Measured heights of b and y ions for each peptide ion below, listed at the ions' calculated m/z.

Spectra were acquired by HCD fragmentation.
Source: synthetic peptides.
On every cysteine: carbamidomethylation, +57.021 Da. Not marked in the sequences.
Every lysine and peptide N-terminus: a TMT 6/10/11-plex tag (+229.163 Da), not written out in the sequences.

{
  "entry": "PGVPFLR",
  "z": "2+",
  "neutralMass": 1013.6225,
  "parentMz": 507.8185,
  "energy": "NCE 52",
  "data": [[384.2444,100,"b2"],[483.3128,84,"b3"],[175.1190,77,"y1"],[532.3242,13,"y4"],[288.2030,8,"y2"],[435.2714,3,"y3"],[327.2230,2,"b1"],[580.3656,2,"b4"],[688.4141,2,"y6"],[631.3926,1,"y5"],[727.4340,1,"b5"]]
}

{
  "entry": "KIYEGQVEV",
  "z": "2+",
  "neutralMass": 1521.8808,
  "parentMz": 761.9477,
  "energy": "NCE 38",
  "data": [[589.3527,100,"b6(2+)"],[638.8869,22,"b7(2+)"],[703.4082,20,"b8(2+)"],[525.3234,18,"b5(2+)"],[496.8127,17,"b4(2+)"],[1177.6981,9,"b6"],[587.4281,8,"b1"],[992.6181,6,"b4"],[1049.6395,6,"b5"],[700.5121,4,"b2"],[863.5755,3,"b3"],[118.0863,1,"y1"],[247.1288,1,"y2"]]
}

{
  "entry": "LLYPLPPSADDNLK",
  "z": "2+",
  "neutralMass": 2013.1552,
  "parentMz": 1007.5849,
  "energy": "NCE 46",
  "data": [[343.2543,100,"b1"],[456.3383,70,"b2"],[619.4017,33,"b3"],[376.2757,19,"y1"],[603.4027,16,"y3"],[489.3598,9,"y2"],[718.4297,8,"y4"],[1088.5785,6,"y8"],[1185.6312,6,"y9"],[716.4544,3,"b4"],[833.4566,3,"y5"],[991.5258,3,"y7"],[829.5385,2,"b5"],[904.4937,2,"y6"]]
}

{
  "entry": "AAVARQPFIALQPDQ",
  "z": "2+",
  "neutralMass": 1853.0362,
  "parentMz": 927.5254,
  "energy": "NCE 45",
  "data": [[471.3128,100,"b3"],[372.2444,91,"b2"],[262.1034,66,"y2"],[542.3500,66,"b4"],[535.8190,62,"b8(2+)"],[301.2073,60,"b1"],[698.4510,50,"b5"],[592.3611,39,"b9(2+)"],[147.0764,36,"y1"],[359.1561,31,"y3"],[627.8796,29,"b10(2+)"],[462.2849,13,"b7(2+)"],[1070.6309,13,"b8"],[1183.7148,12,"b9"],[1254.7520,9,"b10"],[826.5096,8,"b6"],[684.4217,5,"b11(2+)"]]
}

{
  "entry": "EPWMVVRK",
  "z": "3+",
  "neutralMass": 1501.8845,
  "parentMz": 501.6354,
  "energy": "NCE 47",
  "data": [[359.2128,100,"b1"],[376.2757,60,"y1"],[642.3448,58,"b3"],[456.2656,38,"b2"],[572.8467,38,"y7(2+)"],[773.3854,34,"b4"],[872.4538,10,"b5"],[971.5222,8,"b6"],[431.2807,6,"y5(2+)"],[524.3204,4,"y6(2+)"],[730.5137,4,"y4"],[861.5541,4,"y5"],[1047.6334,4,"y6"],[365.7605,2,"y4(2+)"]]
}

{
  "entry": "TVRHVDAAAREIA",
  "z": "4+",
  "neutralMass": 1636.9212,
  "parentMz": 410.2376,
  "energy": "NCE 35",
  "data": [[469.2745,100,"b6(2+)"],[436.2562,42,"b10(3+)"],[313.1854,38,"b6(3+)"],[362.2268,32,"b4(2+)"],[559.3198,25,"y5"],[479.2704,20,"b11(3+)"],[504.7930,20,"b7(2+)"],[293.6974,17,"b3(2+)"],[630.3569,11,"y6"],[540.3116,10,"b8(2+)"],[586.3874,10,"b3"],[411.7610,9,"b5(2+)"],[488.2827,8,"y4"],[575.8301,7,"b9(2+)"],[701.3940,5,"y7"],[241.8203,4,"b4(3+)"],[336.8644,3,"b7(3+)"],[331.2179,2,"b1"],[430.2863,2,"b2"],[816.4210,2,"y8"]]
}